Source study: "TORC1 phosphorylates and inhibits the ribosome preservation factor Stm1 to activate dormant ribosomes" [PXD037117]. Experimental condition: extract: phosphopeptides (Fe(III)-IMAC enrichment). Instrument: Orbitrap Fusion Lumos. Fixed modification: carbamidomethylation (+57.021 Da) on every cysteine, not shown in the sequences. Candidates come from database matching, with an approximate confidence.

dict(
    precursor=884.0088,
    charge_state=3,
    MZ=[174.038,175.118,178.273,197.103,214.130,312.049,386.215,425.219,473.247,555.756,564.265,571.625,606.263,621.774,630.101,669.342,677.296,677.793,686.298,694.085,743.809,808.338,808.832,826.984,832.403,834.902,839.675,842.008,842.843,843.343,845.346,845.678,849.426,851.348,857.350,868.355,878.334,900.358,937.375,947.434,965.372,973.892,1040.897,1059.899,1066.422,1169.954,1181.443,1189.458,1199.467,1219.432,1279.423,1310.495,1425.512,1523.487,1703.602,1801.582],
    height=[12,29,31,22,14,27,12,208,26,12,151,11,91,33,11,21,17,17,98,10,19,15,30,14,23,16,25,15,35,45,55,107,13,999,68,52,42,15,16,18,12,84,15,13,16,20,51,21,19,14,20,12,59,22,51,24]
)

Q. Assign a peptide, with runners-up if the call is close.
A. GRGYGDFDS(ph)EDEDYDYGRSPNR (confidence 99%)

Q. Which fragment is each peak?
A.
| m/z | ion |
|---|---|
| 175.118 | y1 |
| 197.103 | b2-NH3 |
| 214.130 | b2 |
| 386.215 | y3 |
| 425.219 | y7(2+) |
| 473.247 | y4 |
| 555.756 | y9-NH3(2+) |
| 564.265 | y9(2+) |
| 606.263 | b6 |
| 621.774 | y10(2+) |
| 669.342 | y6-NH3 |
| 677.296 | y11-H2O(2+) |
| 677.793 | y11-NH3(2+) |
| 686.298 | y11(2+) |
| 743.809 | y12(2+) |
| 808.338 | y13(2+) |
| 832.403 | y7-NH3 |
| 842.843 | y14-H3PO4(2+) |
| 843.343 | y14-H3PO4(2+) isotope |
| 849.426 | y7 |
| 851.348 | precursor-H3PO4(3+) |
| 868.355 | b8 |
| 878.334 | precursor-NH3(3+) |
| 900.358 | y15-H3PO4(2+) |
| 937.375 | b9-H3PO4 |
| 947.434 | y8-NH3 |
| 973.892 | y16-H3PO4(2+) |
| 1059.899 | y18-H3PO4(2+) |
| 1066.422 | b10-H3PO4 |
| 1169.954 | y20-H3PO4(2+) |
| 1181.443 | b20(2+) |
| 1189.458 | b21-H3PO4(2+) |
| 1279.423 | b11 |
| 1310.495 | b12-H3PO4 |
| 1425.512 | b13-H3PO4 |
| 1523.487 | b13 |
| 1703.602 | b15-H3PO4 |
| 1801.582 | b15 |